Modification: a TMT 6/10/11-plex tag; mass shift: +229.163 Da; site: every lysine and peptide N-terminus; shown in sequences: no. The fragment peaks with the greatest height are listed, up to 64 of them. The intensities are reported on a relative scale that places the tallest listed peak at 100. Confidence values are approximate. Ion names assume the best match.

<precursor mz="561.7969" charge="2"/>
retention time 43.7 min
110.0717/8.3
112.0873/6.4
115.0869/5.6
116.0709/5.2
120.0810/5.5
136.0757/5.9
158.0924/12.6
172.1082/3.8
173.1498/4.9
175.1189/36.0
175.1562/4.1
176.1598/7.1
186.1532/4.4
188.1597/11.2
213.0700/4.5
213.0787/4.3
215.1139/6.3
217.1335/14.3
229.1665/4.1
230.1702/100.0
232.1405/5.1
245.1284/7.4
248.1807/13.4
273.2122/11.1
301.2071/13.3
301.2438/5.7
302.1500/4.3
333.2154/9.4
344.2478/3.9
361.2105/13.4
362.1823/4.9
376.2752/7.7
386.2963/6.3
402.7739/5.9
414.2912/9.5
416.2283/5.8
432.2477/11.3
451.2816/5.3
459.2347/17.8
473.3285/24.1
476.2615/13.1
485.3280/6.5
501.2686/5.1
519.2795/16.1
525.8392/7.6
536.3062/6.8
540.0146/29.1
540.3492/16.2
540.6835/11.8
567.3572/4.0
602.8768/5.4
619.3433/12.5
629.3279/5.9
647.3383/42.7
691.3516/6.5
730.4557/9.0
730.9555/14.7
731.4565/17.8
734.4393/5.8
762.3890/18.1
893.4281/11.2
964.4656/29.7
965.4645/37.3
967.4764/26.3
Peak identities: 175.1189 -> y1; 232.1405 -> y2; 476.2615 -> y4; 691.3516 -> y6; 762.3890 -> y7; 361.2105 -> b1; 432.2477 -> b2; 519.2795 -> b3; 647.3383 -> b4; 158.0924 -> y1-NH3; 215.1139 -> y2-NH3; 362.1823 -> y3-NH3; 459.2347 -> y4-NH3; 501.2686 -> b3-H2O; 629.3279 -> b4-H2O; 333.2154 -> a1; 619.3433 -> a4; 302.1500 -> int PFG; 112.0873 -> Imm-R-NH3; 120.0810 -> Imm-F; 230.1702 -> tag ion
Match: MASQPFGR [99%]
Calculated mass: 1121.5855 Da; Precursor mass error: -5.5 ppm; Intensity explained: 44%; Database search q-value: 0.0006; Source protein: Eukaryotic elongation factor 2 kinase (EEF2K, F6T489); Residues: 133-140; Measured neutral mass: 1121.579 Da; Order taken from the database: P5-F6

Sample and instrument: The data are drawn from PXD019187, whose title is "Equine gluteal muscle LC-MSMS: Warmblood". Biological source: Equus caballus. Proteins were proteolysed with trypsin. Instrument: Q Exactive HF.